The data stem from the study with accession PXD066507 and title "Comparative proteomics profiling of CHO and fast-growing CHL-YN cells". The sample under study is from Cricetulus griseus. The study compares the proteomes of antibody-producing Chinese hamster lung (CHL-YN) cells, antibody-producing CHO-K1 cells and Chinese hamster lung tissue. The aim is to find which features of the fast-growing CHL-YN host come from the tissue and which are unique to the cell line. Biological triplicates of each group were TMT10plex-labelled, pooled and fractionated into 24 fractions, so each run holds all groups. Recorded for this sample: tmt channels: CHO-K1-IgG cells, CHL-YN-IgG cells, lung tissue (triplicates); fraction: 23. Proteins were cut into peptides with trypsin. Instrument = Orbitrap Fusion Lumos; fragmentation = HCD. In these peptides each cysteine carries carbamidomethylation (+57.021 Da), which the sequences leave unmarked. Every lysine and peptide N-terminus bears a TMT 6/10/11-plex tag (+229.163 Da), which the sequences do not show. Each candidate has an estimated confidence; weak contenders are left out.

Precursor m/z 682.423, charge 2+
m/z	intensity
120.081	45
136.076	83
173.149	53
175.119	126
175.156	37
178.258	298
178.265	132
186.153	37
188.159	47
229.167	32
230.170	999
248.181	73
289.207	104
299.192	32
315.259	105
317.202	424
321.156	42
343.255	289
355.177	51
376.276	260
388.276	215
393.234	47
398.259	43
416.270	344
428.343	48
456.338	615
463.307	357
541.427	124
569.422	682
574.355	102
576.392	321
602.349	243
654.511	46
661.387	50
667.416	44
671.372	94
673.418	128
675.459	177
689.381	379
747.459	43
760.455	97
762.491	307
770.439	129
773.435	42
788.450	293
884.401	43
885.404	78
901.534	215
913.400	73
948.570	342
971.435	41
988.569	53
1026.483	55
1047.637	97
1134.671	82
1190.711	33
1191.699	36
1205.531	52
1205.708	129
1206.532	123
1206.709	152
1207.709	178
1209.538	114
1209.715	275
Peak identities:
* 230.17 = whole tag
* 289.21 = a1
* 317.20 = b1
* 376.28 = y1
* 388.28 = a2
* 398.26 = b2-H2O
* 416.27 = b2
* 463.31 = y2
* 574.36 = a3
* 576.39 = y3
* 602.35 = b3
* 661.39 = a4
* 671.37 = b4-H2O
* 673.42 = parent-H2O++
* 675.46 = y4
* 689.38 = b4
* 760.46 = a5
* 762.49 = y5
* 770.44 = b5-H2O
* 788.45 = b5
* 901.53 = b6
* 948.57 = y6
* 988.57 = b7
* 1047.64 = y7
Match: SVWSVLSK 0.99
Molecular formula: C58[13C]8H108N12[15N]2O16; Calculated monoisotopic mass: 1362.8277 Da; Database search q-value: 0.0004; Neutral mass: 1362.831 Da